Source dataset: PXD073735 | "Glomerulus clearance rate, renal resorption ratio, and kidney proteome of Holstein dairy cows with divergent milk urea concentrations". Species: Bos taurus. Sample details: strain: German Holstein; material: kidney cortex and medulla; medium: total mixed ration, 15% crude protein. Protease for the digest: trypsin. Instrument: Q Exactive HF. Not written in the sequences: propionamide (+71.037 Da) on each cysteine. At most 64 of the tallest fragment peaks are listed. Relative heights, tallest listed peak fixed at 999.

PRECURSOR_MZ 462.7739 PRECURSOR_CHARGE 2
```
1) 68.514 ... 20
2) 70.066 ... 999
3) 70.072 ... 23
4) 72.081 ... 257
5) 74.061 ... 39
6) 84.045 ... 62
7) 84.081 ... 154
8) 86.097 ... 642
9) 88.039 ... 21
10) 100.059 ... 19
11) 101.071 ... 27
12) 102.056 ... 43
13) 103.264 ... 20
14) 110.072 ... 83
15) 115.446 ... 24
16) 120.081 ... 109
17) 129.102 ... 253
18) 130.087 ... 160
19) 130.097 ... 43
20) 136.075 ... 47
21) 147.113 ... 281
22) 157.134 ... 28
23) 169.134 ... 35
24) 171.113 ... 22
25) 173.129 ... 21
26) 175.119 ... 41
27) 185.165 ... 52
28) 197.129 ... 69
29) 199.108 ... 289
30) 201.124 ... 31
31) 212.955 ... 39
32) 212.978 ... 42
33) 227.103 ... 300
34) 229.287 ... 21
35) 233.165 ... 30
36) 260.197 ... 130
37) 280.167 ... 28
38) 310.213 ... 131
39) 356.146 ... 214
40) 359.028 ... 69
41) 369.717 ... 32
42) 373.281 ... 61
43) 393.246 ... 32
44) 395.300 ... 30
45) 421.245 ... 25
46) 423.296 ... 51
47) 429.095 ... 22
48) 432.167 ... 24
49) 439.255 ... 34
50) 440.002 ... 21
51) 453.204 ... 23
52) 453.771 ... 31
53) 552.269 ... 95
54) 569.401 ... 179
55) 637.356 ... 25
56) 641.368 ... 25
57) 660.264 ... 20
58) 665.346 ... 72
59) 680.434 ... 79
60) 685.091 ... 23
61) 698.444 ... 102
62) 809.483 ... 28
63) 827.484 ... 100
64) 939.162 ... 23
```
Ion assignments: 147.11 (y1 +K), 260.20 (y2 +L), 373.28 (y3 +L), 569.40 (y5 +PV), 698.44 (y6 +E), 827.48 (y7 +E), 227.10 (b2 +PE), 356.15 (b3 +E), 552.27 (b5 +PV), 665.35 (b6 +L), 129.10 (y1-H2O), 130.09 (y1-NH3), 680.43 (y6-H2O), 809.48 (y7-H2O), 199.11 (a2), 637.36 (a6), 453.77 (prec-H2O 2+), 169.13 (int(PV-CO)), 197.13 (int(PV)), 310.21 (int(PVL)), 423.30 (int(PVLL)), 439.26 (int(EPVL)), 70.07 (immonium P), 72.08 (immonium V), 84.05 (immonium E-H2O), 84.08 (immonium K-NH3), 86.10 (immonium L/I), 102.06 (immonium E)
Peptide: PEEPVLLK (confidence 99%)
Calculated mass: 923.5328 Da; Explained intensity: 80%; Bonds covered: 6 of 7; Organism: Bos taurus; Neutral mass: 923.533 Da; Peptide ends: one end was not made by the enzyme